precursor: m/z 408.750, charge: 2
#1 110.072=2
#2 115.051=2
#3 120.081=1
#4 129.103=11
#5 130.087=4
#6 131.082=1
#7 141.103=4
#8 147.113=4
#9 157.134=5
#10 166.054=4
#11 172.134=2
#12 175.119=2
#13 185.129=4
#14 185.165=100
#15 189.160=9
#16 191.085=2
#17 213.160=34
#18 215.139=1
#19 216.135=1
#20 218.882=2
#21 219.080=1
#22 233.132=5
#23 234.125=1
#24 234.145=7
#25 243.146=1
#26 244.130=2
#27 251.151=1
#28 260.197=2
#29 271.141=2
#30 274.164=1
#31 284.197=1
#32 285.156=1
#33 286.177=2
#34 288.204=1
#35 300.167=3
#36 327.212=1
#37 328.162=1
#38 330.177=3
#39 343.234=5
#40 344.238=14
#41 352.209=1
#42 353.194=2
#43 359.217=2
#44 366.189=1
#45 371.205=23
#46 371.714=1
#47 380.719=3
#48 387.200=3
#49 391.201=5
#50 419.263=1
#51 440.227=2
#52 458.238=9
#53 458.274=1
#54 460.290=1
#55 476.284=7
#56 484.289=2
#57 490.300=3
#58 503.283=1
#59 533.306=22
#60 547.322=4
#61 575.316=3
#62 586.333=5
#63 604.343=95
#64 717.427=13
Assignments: y1 at 147.11; y2 at 234.15; y3 at 476.28; y4 at 533.31; y5 at 604.34; y6 at 717.43; y6 2+ at 359.22; b2 at 213.16; b3 at 284.20; y1-H2O at 129.10; y1-NH3 at 130.09; y2-H2O at 216.14; y3-H2O at 458.27; y5-H2O at 586.33; a2 at 185.17; internal-LA-CO at 157.13; internal-LA at 185.13; internal-GK(gg) at 300.17; internal-K(gg)S at 330.18; internal-AGK(gg) at 371.21; internal-GK(gg)S at 387.20; internal-AGK(gg)S at 458.24; internal-LAGK(gg) at 484.29
Leading candidate: VLAGK(gg)SK (confidence 0.99)
Theoretical neutral mass: 815.4865 Da; Matched intensity: 78%; Cleavages seen: 6 of 6; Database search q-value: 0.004; Observed mass: 815.485 Da; Order not shown by the fragments: none

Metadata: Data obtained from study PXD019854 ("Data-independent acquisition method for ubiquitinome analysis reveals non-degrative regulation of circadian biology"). organism=Homo sapiens. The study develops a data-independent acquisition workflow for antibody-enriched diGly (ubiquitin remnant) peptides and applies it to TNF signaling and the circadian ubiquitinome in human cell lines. Recorded for this sample: strain: U2OS; material: cells; treatment: MG132 (proteasome inhibitor); dose: 10 µM; time: 4 h; medium: DMEM with 10% fetal bovine serum; extract: diGly (K-ε-GG) antibody enrichment; fraction: pool P1. The protein sample was treated with trypsin for digestion. Mass spectrometer: Q Exactive. Fragmentation method: HCD.